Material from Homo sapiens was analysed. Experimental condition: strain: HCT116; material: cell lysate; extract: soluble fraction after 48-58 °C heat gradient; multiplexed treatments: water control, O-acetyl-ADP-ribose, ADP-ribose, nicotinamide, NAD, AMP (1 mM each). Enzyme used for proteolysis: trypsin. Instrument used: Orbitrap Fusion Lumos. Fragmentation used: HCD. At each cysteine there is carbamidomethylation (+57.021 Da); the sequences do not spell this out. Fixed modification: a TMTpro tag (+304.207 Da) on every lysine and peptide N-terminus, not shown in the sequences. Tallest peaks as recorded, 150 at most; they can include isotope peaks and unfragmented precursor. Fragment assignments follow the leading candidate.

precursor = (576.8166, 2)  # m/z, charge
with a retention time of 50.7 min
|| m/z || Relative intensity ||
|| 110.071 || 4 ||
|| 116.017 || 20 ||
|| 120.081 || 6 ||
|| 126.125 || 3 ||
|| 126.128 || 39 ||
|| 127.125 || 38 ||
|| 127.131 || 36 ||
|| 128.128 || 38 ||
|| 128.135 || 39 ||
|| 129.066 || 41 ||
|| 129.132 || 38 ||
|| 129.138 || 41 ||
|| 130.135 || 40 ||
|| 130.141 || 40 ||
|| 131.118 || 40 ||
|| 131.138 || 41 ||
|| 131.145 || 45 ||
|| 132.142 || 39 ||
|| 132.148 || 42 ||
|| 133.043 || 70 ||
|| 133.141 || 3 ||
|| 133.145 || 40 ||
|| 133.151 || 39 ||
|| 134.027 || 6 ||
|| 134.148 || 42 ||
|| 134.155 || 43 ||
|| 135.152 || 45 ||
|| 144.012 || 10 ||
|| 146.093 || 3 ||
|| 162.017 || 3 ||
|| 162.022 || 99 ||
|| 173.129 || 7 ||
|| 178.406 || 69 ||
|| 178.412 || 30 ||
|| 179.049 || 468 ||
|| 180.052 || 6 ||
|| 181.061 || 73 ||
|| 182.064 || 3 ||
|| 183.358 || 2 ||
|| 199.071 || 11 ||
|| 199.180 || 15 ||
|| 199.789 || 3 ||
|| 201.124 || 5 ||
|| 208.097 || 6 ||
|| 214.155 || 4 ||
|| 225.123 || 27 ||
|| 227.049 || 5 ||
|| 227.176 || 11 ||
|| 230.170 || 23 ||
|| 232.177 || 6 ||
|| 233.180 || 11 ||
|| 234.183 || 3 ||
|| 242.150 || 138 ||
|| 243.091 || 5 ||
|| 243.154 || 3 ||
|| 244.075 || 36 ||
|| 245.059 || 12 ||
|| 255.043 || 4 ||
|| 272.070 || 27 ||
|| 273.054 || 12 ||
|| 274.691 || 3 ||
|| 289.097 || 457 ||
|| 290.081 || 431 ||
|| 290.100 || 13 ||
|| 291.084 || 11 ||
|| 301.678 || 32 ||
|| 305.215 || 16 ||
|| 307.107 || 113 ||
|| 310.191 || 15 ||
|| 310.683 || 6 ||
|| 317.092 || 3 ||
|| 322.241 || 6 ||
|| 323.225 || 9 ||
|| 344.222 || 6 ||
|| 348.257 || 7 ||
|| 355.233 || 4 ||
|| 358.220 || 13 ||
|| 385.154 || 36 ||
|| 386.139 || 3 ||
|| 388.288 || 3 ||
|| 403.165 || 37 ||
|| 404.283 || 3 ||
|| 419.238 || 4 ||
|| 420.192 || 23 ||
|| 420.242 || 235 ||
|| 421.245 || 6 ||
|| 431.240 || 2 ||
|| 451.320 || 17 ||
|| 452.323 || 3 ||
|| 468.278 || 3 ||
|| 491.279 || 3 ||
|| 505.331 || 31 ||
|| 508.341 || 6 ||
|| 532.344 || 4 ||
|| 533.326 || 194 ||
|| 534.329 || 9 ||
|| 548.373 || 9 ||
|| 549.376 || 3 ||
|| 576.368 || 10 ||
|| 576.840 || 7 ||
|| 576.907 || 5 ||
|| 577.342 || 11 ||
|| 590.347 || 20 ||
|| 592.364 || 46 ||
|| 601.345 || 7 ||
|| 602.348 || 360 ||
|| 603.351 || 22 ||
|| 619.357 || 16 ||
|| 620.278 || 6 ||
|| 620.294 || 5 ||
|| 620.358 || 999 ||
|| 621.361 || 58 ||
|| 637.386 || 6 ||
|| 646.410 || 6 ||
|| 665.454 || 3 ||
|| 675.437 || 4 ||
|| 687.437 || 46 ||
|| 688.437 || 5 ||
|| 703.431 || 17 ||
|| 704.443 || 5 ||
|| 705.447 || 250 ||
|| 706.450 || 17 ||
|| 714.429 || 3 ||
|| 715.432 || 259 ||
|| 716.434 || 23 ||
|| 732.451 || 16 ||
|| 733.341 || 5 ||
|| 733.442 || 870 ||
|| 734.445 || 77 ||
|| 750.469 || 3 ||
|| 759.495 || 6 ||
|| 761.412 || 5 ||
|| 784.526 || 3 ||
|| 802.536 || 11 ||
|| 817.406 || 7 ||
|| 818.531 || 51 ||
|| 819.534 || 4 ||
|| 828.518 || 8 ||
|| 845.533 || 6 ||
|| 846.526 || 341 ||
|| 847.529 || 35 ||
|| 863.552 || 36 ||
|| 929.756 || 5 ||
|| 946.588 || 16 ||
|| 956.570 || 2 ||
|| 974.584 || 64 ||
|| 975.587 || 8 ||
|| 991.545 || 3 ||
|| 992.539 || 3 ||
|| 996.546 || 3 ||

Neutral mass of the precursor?
Neutral mass = 2 × (m/z − 1.00728) = 1151.619 Da.

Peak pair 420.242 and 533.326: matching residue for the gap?
For a gap of 113.084, the match is leucine or isoleucine (L/I), with residue mass 113.084.

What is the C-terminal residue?
C = cysteine.

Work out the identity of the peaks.
y1: 179.049
y2: 307.107
y3: 420.192
b1: 420.242
b2: 533.326
b3: 620.358
b4: 733.442
b5: 846.526
b6: 974.584
y2-H2O: 289.097
y2-NH3: 290.081
y3-NH3: 403.165
b3-H2O: 602.348
b4-H2O: 715.432
b5-H2O: 828.518
b6-H2O: 956.570
a2: 505.331
a3: 592.364
a4: 705.447
a5: 818.531
a6: 946.588
int IS-CO: 173.129
int IL-CO: 199.180
int IS: 201.124
int LQ-CO: 214.155
int IL: 227.176
int LQ: 242.150
int ILQ: 355.233
imm(C(cam)): 133.043
intact tag: 305.215
reporter ion: 126.125
reporter ion: 126.128
reporter ion: 127.125
reporter ion: 127.131
reporter ion: 128.128
reporter ion: 128.135
reporter ion: 129.132
reporter ion: 129.138
reporter ion: 130.135
reporter ion: 130.141
reporter ion: 131.138
reporter ion: 131.145
reporter ion: 132.142
reporter ion: 132.148
reporter ion: 133.141
reporter ion: 133.145
reporter ion: 133.151
reporter ion: 134.148
reporter ion: 134.155
reporter ion: 135.152
y1 M+1: 180.052
int LQ M+1: 243.154
y2-H2O M+1: 290.100
y2-NH3 M+1: 291.084
b1 M+1: 421.245
b2 M+1: 534.329
b3-H2O M+1: 603.351
b3 M+1: 621.361
a4 M+1: 706.450
b4-H2O M+1: 716.434
b4 M+1: 734.445
a5 M+1: 819.534
b5 M+1: 847.529
b6 M+1: 975.587

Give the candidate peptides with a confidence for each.
DISILQC (0.99)

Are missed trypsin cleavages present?
Missed sites: 0.

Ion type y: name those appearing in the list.
y1, y2 and y3.

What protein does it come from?
Acyl-protein thioesterase 1 (LYPLA1, O75608), residues 163 to 169.

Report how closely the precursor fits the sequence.
Compared with the calculated m/z (576.8163), the error amounts to +0.5 ppm.